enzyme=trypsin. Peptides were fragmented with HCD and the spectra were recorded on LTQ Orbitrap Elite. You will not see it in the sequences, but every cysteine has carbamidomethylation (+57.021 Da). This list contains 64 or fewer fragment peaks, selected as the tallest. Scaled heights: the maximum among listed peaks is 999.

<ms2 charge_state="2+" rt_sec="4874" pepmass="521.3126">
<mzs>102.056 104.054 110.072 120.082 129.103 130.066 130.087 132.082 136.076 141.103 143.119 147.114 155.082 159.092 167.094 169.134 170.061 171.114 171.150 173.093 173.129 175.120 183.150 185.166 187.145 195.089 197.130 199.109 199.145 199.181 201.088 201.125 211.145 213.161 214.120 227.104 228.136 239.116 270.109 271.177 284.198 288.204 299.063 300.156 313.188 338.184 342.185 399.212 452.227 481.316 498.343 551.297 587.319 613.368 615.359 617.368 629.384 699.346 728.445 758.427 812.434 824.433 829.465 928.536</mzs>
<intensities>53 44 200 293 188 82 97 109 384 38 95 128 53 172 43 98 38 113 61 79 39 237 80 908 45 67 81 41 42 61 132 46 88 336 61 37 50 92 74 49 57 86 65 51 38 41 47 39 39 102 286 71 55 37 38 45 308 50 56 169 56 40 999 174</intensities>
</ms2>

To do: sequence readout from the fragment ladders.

The 2+ precursor ion, m/z 521.3126, has neutral mass 1040.611 Da.

Beginning at water plus a proton (19.018), read the y ions from the C-terminus:
y1 175.120: +156.102 = R
y2 288.204: +113.084 = L/I
y4 498.343: +210.139 = a gap that may be L/I + P (this step gives no order)
y5 629.384: +131.041 = M
y6 758.427: +129.043 = E
y7 829.465: +71.038 = A
y8 928.536: +99.071 = V
Taking the last y ion from MH+ leaves 113.08 = L/I

b ions read from the N-terminal end; the starting point is a proton (1.007):
b2 213.161: +212.154 = a gap that may be L/I + V (this step gives no order)
b3 284.198: +71.037 = A

These steps get as far as LVAEM[210.139]LR, leaving the gaps open. Mass does not tell L from I, so L stands for either.

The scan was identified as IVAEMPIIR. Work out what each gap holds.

210.139 = PI (calculated 210.137)
Total: 1040.605 Da calculated, 1040.611 Da from the precursor.

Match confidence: 0.99
What each peak is: 102.06 (E immonium), 104.05 (M immonium), 143.12 (int. VA-CO), 171.11 (int. VA), 173.09 (int. AE-CO), 175.12 (y1), 183.15 (int. PI-CO), 185.17 (a2), 201.09 (int. AE), 211.15 (int. PI), 213.16 (b2), 271.18 (y2-NH3), 284.20 (b3), 288.20 (y2), 300.16 (int. VAE), 342.19 (int. MPI), 481.32 (y4-NH3), 498.34 (y4), 629.38 (y5), 758.43 (y6), 812.43 (y7-NH3), 829.47 (y7), 928.54 (y8)